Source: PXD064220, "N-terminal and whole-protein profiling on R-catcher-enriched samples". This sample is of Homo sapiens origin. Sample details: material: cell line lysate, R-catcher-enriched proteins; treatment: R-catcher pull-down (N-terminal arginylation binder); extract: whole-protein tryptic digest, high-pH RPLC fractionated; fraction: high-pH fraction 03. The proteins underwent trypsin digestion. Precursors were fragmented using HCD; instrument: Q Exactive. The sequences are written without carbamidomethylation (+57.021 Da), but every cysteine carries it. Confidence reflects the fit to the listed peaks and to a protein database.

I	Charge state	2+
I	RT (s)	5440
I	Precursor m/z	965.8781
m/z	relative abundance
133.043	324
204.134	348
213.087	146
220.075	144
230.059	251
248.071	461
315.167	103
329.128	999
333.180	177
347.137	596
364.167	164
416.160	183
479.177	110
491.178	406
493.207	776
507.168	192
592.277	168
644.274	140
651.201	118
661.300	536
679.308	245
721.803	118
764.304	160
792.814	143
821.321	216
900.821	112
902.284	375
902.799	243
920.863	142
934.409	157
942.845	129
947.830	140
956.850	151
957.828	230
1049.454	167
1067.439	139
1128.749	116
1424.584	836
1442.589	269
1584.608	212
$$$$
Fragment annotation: -
Proposed sequence: no reliable match
Precursor neutral mass: 1929.742 Da